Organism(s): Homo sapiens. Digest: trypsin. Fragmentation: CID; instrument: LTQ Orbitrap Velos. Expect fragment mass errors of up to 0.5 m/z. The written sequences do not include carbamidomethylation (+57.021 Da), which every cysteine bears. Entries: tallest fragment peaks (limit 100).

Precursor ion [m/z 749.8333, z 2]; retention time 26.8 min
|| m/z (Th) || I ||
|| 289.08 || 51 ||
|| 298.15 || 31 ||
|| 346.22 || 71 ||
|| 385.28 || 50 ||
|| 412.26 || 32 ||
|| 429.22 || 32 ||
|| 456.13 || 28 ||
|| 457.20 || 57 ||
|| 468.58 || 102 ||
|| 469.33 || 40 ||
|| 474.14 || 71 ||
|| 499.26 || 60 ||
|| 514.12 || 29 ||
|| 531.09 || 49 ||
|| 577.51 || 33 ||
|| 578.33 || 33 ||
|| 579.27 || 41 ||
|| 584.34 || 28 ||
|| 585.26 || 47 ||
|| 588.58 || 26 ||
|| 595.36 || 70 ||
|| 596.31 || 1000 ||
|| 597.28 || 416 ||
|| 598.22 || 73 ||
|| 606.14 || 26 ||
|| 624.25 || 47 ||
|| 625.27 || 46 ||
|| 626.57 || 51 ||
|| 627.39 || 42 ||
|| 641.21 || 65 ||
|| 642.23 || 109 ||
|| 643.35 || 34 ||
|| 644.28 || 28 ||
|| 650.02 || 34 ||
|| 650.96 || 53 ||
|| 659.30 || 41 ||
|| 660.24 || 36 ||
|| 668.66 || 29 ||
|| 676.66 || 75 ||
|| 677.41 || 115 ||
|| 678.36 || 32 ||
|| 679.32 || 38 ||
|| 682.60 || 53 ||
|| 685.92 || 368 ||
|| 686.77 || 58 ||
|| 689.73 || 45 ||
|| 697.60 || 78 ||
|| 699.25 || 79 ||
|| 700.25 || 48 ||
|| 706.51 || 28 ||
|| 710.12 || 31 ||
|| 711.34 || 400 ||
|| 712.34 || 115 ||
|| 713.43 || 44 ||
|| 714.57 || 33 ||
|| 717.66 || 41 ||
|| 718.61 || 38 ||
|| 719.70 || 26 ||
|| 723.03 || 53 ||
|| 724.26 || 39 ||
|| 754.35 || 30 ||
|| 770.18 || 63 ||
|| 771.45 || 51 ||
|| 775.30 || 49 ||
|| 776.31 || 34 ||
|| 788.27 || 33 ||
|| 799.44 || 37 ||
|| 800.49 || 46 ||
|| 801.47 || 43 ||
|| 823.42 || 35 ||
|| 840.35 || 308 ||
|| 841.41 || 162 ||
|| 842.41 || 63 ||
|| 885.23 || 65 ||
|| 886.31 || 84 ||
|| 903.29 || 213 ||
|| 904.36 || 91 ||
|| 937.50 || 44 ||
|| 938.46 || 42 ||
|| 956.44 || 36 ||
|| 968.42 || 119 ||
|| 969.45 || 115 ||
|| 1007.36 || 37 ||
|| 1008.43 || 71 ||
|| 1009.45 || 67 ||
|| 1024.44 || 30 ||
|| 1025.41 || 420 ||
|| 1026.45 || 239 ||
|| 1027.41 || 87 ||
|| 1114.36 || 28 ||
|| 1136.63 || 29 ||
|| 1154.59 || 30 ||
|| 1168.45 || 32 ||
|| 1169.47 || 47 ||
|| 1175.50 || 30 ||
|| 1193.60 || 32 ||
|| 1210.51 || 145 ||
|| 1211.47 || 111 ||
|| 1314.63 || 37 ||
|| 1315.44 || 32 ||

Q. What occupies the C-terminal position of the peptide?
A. Arginine [R].

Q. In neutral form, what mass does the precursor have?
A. It is 1497.652 Da, since (m/z − 1.00728) × 2 gives that value.

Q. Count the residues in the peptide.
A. The peptide is 14 residues long.

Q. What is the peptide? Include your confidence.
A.
* GACGQGQEDPNSLR[+10.0083] - 99%

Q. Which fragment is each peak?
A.
| m/z | ion |
|---|---|
| 289.08 | b3 |
| 298.15 | y2 |
| 346.22 | b4 |
| 385.28 | y3 |
| 456.13 | b5-18 |
| 457.20 | b5-17 |
| 474.14 | b5 |
| 499.26 | y4 |
| 514.12 | b6-17 |
| 531.09 | b6 |
| 579.27 | y5-17 |
| 596.31 | y5 |
| 597.28 | y5 isotope |
| 641.21 | b7-18 |
| 642.23 | b7-17 |
| 643.35 | b7-17 isotope |
| 659.30 | b7 |
| 685.92 | y12^2+ |
| 711.34 | y6 |
| 712.34 | y6 isotope |
| 770.18 | b8-18 |
| 788.27 | b8 |
| 840.35 | y7 |
| 841.41 | y7 isotope |
| 885.23 | b9-18 |
| 886.31 | b9-17 |
| 903.29 | b9 |
| 904.36 | b9 isotope |
| 968.42 | y8 |
| 1008.43 | y9-17 |
| 1025.41 | y9 |
| 1026.45 | y9 isotope |
| 1114.36 | b11 |
| 1210.51 | y11 |
| 1211.47 | y11 isotope |
| 1314.63 | b13 |
| 1315.44 | b13 isotope |

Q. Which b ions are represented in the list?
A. b3, b4, b5, b6, b7, b8, b9, b11 and b13.